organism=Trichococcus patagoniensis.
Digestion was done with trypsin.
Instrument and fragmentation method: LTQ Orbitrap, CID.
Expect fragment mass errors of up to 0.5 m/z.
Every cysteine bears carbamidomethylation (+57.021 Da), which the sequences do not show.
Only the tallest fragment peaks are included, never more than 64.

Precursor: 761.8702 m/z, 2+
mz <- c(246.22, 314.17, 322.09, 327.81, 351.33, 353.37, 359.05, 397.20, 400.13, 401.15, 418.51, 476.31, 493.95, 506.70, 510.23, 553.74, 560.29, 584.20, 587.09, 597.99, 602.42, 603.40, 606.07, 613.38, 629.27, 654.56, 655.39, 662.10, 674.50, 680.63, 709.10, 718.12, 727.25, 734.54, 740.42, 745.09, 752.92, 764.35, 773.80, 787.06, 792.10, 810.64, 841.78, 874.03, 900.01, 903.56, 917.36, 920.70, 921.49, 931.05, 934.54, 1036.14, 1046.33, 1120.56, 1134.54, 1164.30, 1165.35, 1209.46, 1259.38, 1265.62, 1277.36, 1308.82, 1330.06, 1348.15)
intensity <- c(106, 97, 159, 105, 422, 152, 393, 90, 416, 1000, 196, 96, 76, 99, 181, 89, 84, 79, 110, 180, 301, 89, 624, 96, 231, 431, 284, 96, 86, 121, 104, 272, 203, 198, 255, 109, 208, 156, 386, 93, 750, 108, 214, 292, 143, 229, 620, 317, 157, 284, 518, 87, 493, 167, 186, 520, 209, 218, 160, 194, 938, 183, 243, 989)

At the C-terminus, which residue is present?
That is arginine (R).

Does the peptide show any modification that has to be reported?
No, nothing to report.

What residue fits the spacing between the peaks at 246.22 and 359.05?
Between the peaks lies a gap of 112.83, matching leucine or isoleucine (L/I), for which the residue mass is 113.08.

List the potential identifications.
DVVYEWEDQIAR
Match probability: 0.99

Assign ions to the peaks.
246.22 -> y2+ +AR; 359.05 -> y3+ +I; 602.42 -> y5+ +DQ; 917.36 -> y7+ +WE; 1046.33 -> y8+ +E; 1209.46 -> y9+ +Y; 654.56 -> y10++ +V; 314.17 -> b3+ +DVV; 606.07 -> b5+ +YE; 792.10 -> b6+ +W; 1036.14 -> b8+ +ED; 1164.30 -> b9+ +Q; 1277.36 -> b10+ +I; 584.20 -> y5-H2O+; 1259.38 -> b10-H2O+; 752.92 -> parent-H2O++; 603.40 -> y5+ isotope; 1165.35 -> b9+ isotope

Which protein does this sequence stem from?
Glycosyl transferase family 1 (C8U37_10243, A0A2T5IQ76), residues 20 to 31.

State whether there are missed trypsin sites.
Zero missed sites.

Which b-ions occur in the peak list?
b3, b5, b6, b8, b9 and b10.